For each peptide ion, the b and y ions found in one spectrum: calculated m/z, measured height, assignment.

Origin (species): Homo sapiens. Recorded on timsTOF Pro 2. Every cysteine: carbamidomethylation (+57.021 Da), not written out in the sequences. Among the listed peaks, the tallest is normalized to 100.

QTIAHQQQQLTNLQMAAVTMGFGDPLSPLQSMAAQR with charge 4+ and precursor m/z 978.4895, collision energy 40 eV
(374.215 15) y3
(445.252 100) y4
(501.263 70) y9(2+)
(544.779 79) y10(2+)
(576.292 32) y5
(588.810 45) b10(2+)
(639.333 83) b11(2+)
(649.848 42) y12(2+)
(663.324 53) y6
(696.355 53) b12(2+)
(707.361 61) y13(2+)
(752.897 54) b13(2+)
(791.383 22) y7
(807.411 24) b7
(837.917 67) y16(2+)
(903.437 42) y17(2+)
(904.467 33) y8
(917.965 55) b16(2+)
(953.484 75) b17(2+)
(953.961 70) y18(2+)
(1001.520 7) y9
(1003.018 72) b18(2+)
(1003.495 56) y19(2+)
(1053.542 9) b19(2+)
(1074.532 52) y21(2+)
(1088.552 46) y10
(1147.573 61) b21(2+)
(1176.612 63) b10
(1201.636 34) y11
(1277.660 43) b11
(1298.688 8) y12
(1307.131 46) b24(2+)
(1412.199 30) b26(2+)
(1413.715 31) y13
(1455.715 18) b27(2+)
(1504.787 16) b13
(1616.799 38) y30(2+)
(1624.813 41) b30(2+)
(1632.845 18) b14

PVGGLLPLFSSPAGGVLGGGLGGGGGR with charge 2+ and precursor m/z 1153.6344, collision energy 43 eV
(346.183 74) y4
(424.255 44) b5
(460.226 50) y6
(537.340 53) b6
(744.375 55) y10
(894.545 29) b9
(981.577 48) b10
(1068.609 15) b11
(1070.570 9) y14
(1238.660 100) y16
(1449.810 18) b16

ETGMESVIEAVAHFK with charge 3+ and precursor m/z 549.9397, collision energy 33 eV
(231.098 88) b2
(288.119 89) b3
(401.216 11) y7(2+)
(431.240 100) y3
(457.758 80) y8(2+)
(502.277 62) y4
(601.346 9) y5
(672.383 65) y6
(801.425 30) y7
(914.509 55) y8
(1100.610 9) y10

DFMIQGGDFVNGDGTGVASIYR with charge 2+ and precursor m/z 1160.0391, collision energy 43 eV
(263.103 62) b2
(338.182 46) y2
(394.143 100) b3
(451.266 58) y3
(507.227 36) b4
(538.298 82) y4
(609.336 80) y5
(635.286 71) b5
(692.307 29) b6
(708.404 59) y6
(765.425 45) y7
(864.356 27) b8
(923.495 20) y9
(1011.424 47) b9
(1095.543 30) y11
(1110.492 83) b10
(1209.586 49) y12
(1224.535 27) b11
(1308.654 29) y13
(1453.605 16) b14
(1455.723 32) y14
(1554.653 20) b15

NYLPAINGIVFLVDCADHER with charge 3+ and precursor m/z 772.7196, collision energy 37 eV
(278.114 79) b2
(304.162 65) y2
(391.198 100) b3
(441.220 78) y3
(556.247 38) y4
(559.287 53) b5
(627.284 35) y5
(680.819 77) y11(2+)
(765.872 55) y13(2+)
(786.414 31) b7
(787.315 14) y6
(822.894 66) y14(2+)
(879.436 41) y15(2+)
(902.342 54) y7
(963.481 69) y17(2+)
(1001.411 11) y8
(1020.023 41) y18(2+)
(1114.495 32) y9
(1261.563 42) y10
(1360.631 18) y11

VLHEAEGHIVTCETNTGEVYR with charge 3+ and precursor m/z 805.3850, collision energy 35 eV
(338.182 56) y2
(350.219 28) b3
(437.214 52) b8(2+)
(479.261 33) b4
(493.756 63) b9(2+)
(543.291 75) b10(2+)
(550.298 28) b5
(593.814 33) b11(2+)
(614.767 61) y10(2+)
(623.315 17) y5
(665.291 64) y11(2+)
(673.830 73) b12(2+)
(679.341 35) b6
(724.362 100) y6
(736.362 25) b7
(738.351 27) b13(2+)
(788.875 38) b14(2+)
(838.405 38) y7
(845.896 39) b15(2+)
(873.421 41) b8
(932.928 42) y16(2+)
(939.453 41) y8
(968.447 49) y17(2+)
(986.505 34) b9
(989.452 36) b18(2+)
(1032.968 22) y18(2+)
(1068.496 41) y9
(1085.574 20) b10
(1101.498 52) y19(2+)
(1186.621 23) b11
(1228.526 27) y10
(1329.574 27) y11
(1428.642 35) y12

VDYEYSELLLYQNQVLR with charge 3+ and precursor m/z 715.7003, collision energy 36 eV
(215.103 17) b2
(288.203 27) y2
(378.166 21) b3
(379.219 34) y6(2+)
(387.271 21) y3
(460.751 51) y7(2+)
(507.209 30) b4
(515.330 17) y4
(517.293 18) y8(2+)
(629.373 56) y5
(630.377 6) y10(2+)
(670.272 15) b5
(738.414 6) y12(2+)
(757.304 11) b6
(757.432 38) y6
(886.346 21) b7
(920.495 100) y7
(999.431 5) b8
(1033.579 13) y8
(1112.515 2) b9
(1146.663 28) y9
(1225.599 2) b10
(1259.747 17) y10
(1638.885 14) y13

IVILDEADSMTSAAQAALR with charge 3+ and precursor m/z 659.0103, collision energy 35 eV
(326.244 46) b3
(359.240 49) y3
(430.277 54) y4
(439.328 32) b4
(554.355 71) b5
(558.336 37) y5
(629.373 100) y6
(683.397 45) b6
(700.410 17) y7
(754.435 38) b7
(787.442 58) y8
(888.490 43) y9
(956.494 46) b9
(1106.562 28) y11
(1221.589 30) y12

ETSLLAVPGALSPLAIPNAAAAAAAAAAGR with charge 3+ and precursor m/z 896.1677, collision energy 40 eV
(374.215 53) y4
(445.252 41) y5
(516.289 63) y6
(544.298 45) b5
(577.307 84) y14(2+)
(587.326 71) y7
(615.335 36) b6
(633.849 87) y15(2+)
(658.363 27) y8
(714.403 41) b7
(729.400 33) y9
(774.436 86) y18(2+)
(800.437 45) y10
(871.474 100) y11
(939.515 29) b10
(942.512 29) y12
(987.050 79) y23(2+)
(1036.584 45) y24(2+)
(1052.599 43) b11
(1139.631 66) b12
(1153.607 63) y14
(1266.691 17) y15
(1533.889 63) b16

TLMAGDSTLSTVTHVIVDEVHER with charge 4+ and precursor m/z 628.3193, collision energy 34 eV
(304.162 71) y2
(441.220 82) y3
(540.289 8) y4
(589.265 22) b6
(616.823 7) y10(2+)
(667.347 8) y11(2+)
(669.331 71) y5
(708.345 36) b14(2+)
(784.358 60) y6
(810.921 45) y14(2+)
(867.463 71) y15(2+)
(883.427 36) y7
(917.987 64) y16(2+)
(921.469 36) b18(2+)
(996.511 64) y8
(1047.527 100) y19(2+)
(1095.579 48) y9
(1232.638 18) y10
(1333.686 31) y11

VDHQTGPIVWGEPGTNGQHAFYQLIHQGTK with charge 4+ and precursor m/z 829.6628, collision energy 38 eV
(305.182 16) y3
(352.162 21) b3
(368.175 21) b7(2+)
(424.717 18) b8(2+)
(433.241 7) y4
(462.767 15) y8(2+)
(474.251 32) b9(2+)
(480.220 9) b4
(567.291 30) b10(2+)
(570.299 27) y5
(581.268 48) b5
(595.801 19) b11(2+)
(638.289 38) b6
(653.351 27) y11(2+)
(660.323 23) b12(2+)
(683.383 20) y6
(708.849 18) b13(2+)
(735.342 17) b7
(737.360 29) b14(2+)
(796.468 30) y7
(814.421 20) y14(2+)
(848.426 70) b8
(871.442 15) y15(2+)
(921.966 22) y16(2+)
(924.526 42) y8
(947.495 100) b9
(950.477 26) y17(2+)
(999.003 84) y18(2+)
(1063.524 43) y19(2+)
(1087.589 9) y9
(1092.035 64) y20(2+)
(1133.574 15) b10
(1185.075 26) y21(2+)
(1190.595 6) b11
(1234.609 13) y22(2+)
(1234.658 3) y10
(1291.151 12) y23(2+)
(1319.638 18) b12
(1442.754 7) y12

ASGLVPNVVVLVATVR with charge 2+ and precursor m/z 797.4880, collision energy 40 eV
(329.182 60) b4
(375.235 72) y3
(428.250 44) b5
(446.272 60) y4
(545.341 72) y5
(658.425 49) y6
(738.414 46) b8
(757.493 70) y7
(856.561 37) y8
(955.630 22) y9
(1069.673 37) y10
(1166.726 100) y11
(1265.794 18) y12

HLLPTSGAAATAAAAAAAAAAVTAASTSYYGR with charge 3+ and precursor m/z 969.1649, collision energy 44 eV
(232.140 12) y2
(325.187 6) b6(2+)
(389.216 24) b8(2+)
(395.204 20) y3
(424.735 18) b9(2+)
(460.253 13) b10(2+)
(510.777 18) b11(2+)
(538.754 15) y10(2+)
(546.296 15) b12(2+)
(558.267 38) y4
(562.335 5) b5
(581.814 31) b13(2+)
(617.333 22) b14(2+)
(645.299 8) y5
(649.367 21) b6
(652.852 27) b15(2+)
(688.370 69) b16(2+)
(723.889 100) b17(2+)
(746.347 11) y6
(759.407 7) b18(2+)
(777.425 10) b8
(794.926 26) b19(2+)
(830.444 34) b20(2+)
(833.379 49) y7
(848.462 10) b9
(865.963 8) b21(2+)
(904.416 23) y8
(915.497 13) b22(2+)
(919.500 9) b10
(943.474 9) y21(2+)
(966.021 14) b23(2+)
(975.453 11) y9
(993.998 24) y22(2+)
(1001.539 19) b24(2+)
(1020.547 9) b11
(1076.501 15) y10
(1091.584 8) b12
(1162.621 12) b13
(1175.569 14) y11
(1233.659 10) b14
(1246.606 8) y12
(1271.630 10) y29(2+)
(1304.696 14) b15
(1317.643 13) y13
(1375.733 5) b16
(1388.680 9) y14
(1459.718 5) y15